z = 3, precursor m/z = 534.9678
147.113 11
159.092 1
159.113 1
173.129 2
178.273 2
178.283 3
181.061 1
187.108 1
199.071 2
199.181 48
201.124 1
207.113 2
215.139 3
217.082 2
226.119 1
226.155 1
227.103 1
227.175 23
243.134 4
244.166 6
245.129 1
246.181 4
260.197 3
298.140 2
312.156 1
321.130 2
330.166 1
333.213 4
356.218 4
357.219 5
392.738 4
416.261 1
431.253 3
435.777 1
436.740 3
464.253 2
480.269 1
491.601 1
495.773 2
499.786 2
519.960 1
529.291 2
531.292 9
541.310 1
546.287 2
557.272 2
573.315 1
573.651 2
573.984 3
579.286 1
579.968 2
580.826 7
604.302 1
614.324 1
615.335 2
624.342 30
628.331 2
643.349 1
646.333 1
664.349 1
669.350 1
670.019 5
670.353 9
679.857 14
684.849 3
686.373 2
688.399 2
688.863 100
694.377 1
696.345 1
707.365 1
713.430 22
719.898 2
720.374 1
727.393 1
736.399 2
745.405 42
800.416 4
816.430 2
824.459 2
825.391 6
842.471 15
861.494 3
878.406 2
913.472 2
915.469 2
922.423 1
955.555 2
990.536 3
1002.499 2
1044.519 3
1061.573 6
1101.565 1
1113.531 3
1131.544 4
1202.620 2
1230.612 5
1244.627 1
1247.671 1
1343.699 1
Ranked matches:
- ILESVAEGRALMSVK - near certain, 99%
Modifications: none
Error: +0.3 ppm
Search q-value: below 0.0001
Observed mass: 1601.882 Da
Order not fixed by the main ion series: G8-L11
Assignments: {"y13++": 688.863, "a2": 199.181, "y14++": 745.405, "y12++": 624.342, "b2": 227.175, "y13-H2O++": 679.857, "y1": 147.113, "b13-H2O++": 670.353, "y10++": 531.292, "y11++": 580.826, "y10": 1061.573, "b3": 356.218, "y3": 333.213, "int LE": 243.134, "y2": 246.181, "y8++": 431.253, "int LE-CO": 215.139, "y9": 990.536, "y8": 861.494, "precursor-NH3+++": 529.291, "y14-H2O++": 736.399, "y4": 464.253, "int ES-H2O": 199.071, "y12-H2O++": 615.335, "y9++": 495.773, "int ES": 217.082, "int SV": 187.108, "int SV-CO": 159.113, "int LES-H2O": 312.156, "y12": 1247.671, "b14-NH3++": 720.374, "int LES": 330.166}

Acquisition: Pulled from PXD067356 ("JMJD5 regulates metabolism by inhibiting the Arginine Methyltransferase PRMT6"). Organisms in this study: Homo sapiens and Mus musculus. Experimental condition: genotype: JMJD5 catalytically dead mutant. The peptides come from proteins digested with trypsin. Recorded with HCD fragmentation (instrument: Orbitrap Fusion Lumos).